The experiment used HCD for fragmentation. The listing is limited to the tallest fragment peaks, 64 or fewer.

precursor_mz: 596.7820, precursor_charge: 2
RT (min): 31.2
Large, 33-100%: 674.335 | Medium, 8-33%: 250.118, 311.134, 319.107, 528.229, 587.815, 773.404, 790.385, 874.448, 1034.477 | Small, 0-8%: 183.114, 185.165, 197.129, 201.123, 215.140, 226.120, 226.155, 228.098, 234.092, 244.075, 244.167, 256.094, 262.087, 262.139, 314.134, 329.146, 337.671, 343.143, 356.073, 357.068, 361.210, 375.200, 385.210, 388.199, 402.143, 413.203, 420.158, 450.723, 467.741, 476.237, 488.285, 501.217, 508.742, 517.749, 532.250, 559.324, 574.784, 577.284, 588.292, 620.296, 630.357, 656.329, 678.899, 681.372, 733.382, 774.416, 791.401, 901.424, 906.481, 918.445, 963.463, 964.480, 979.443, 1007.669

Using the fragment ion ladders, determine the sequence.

From precursor m/z 596.7820 and charge 2+, the neutral mass comes to 1191.549 Da.

y ions: C-terminus first, starting mass water plus a proton (19.018):
y2 262.139: +243.121 = a gap that fits D + K, or R + S (order open)
y3 361.210: +99.071 = V
y4 476.237: +115.027 = D
y5 577.284: +101.047 = T
y6 674.335: +97.051 = P
y7 773.404: +99.069 = V
y8 874.448: +101.044 = T
y9 1034.477: +160.029 = C(+57.02)
Last y -> MH+ (whole peptide): 158.08 = a gap that fits A + S, or G + T (order open)

From the N-terminus, the b series, with one proton (1.007) as its origin:
b ion 319.107: +318.100 = a stretch of undetermined residues
b ion 420.158: +101.051 = T

That gives <158.08>C[+57.0215]TVPTDV<243.121>; these steps do not settle the rest.

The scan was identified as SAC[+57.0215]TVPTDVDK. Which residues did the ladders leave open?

158.08: SA, 158.069 by calculation
243.121: DK, 243.122 by calculation
Whole peptide: calculated 1191.544 Da, measured 1191.549.

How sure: 99%
Peak assignments: 183.114: internal-TV-H2O, 197.129: internal-VP, 201.123: internal-TV, 234.092: internal-C[+57.0215]T-CO, 244.075: internal-C[+57.0215]T-H2O, 262.087: internal-C[+57.0215]T, 262.139: y2, 314.134: internal-PTD, 319.107: b3, 337.671: y6(2+), 361.210: y3, 402.143: b4-H2O, 413.203: internal-VPTD, 420.158: b4, 476.237: y4, 501.217: b5-H2O, 508.742: y9-H2O(2+), 517.749: y9(2+), 528.229: internal-PTDVD, 577.284: y5, 656.329: y6-H2O, 674.335: y6, 773.404: y7, 874.448: y8, 1034.477: y9